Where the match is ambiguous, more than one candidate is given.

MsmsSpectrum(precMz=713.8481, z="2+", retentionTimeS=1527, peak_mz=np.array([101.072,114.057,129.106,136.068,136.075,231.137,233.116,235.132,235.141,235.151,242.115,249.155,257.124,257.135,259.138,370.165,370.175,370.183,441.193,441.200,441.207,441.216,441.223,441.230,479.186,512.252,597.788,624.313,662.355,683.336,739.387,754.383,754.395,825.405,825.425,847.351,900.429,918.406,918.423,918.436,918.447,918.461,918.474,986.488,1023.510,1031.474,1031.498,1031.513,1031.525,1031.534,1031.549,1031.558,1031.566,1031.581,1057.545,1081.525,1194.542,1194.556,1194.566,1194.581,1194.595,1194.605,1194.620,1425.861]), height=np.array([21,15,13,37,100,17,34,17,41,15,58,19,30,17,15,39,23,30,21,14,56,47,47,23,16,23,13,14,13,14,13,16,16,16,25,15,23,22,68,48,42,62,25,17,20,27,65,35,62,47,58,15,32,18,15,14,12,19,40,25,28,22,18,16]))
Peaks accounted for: {"233.116": "y2", "986.488": "y8", "1057.545": "y9", "114.057": "b1", "242.115": "b2", "370.175": "b3", "441.207": "b4", "512.252": "b5", "918.436": "b8", "1031.513": "b9", "1194.581": "b10", "597.788": "b10++", "900.429": "b8-H2O", "101.072": "imm. Q", "136.075": "imm. Y"}
Match: (ac)-AQQAADKYLYVD - near certain
PTMs: acetylation on the N-terminus | Molecular formula: C64H95N15O22 | Theoretical neutral mass: 1425.6776 Da | Precursor mass error: +2.8 ppm | Matched intensity: 27% | Cleavages seen: 8 of 11 | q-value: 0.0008 | Organism: Homo sapiens | Observed mass: 1425.682 Da | Residues the ladder does not order: D6-Y8, V11-D12

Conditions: The sample comes from Homo sapiens. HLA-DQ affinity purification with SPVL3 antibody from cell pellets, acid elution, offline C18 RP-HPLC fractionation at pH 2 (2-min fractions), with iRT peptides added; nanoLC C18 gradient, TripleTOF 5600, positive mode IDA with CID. Undigested sample; no protease applied. Source instrument: TripleTOF 5600.